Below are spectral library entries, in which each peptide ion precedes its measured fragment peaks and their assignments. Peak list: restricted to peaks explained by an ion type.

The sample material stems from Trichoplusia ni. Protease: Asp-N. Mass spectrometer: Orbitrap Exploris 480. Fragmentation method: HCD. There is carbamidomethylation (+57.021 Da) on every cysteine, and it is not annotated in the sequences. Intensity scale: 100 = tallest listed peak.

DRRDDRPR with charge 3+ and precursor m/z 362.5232
  157.109/7 y1-H2O
  175.119/9 y1
  214.622/4 b3^2
  214.640/23 y3^2
  254.161/4 y2-H2O
  255.110/5 b2-NH3
  263.131/4 b4-H2O^2
  263.640/13 y4-NH3^2
  272.136/20 b2
  272.154/100 y4^2
  272.172/14 y2
  320.641/4 b5-H2O^2
  321.152/3 y5-NH3^2
  324.182/5 y7^3
  329.649/9 b5^2
  356.520/26 precursor-H2O^3
  356.849/45 precursor-NH3^3
  428.273/5 y3
  456.227/3 b7^2
  526.238/6 b4-NH3
  526.277/3 y4-NH3
  543.264/3 b4
Confidence: very high, 99%

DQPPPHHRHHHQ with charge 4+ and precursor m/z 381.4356
  129.066/16 y1-H2O
  130.050/33 y1-NH3
  147.077/38 y1
  195.113/12 internal PP
  226.083/12 b2-H2O
  227.066/28 b2-NH3
  235.119/15 internal PH
  244.093/37 b2
  275.125/13 internal HH
  284.135/44 y2
  362.513/18 y8^3
  394.864/53 y9^3
  421.197/10 y3
  426.211/14 y6^2
  427.214/20 y10^3
  494.740/41 y7^2
  534.756/15 y8-NH3^2
  543.266/100 y8^2
  583.279/15 y9-NH3^2
  591.793/85 y9^2
  802.398/17 internal PHHRHH
  851.412/18 y6
Confidence: very high, 99%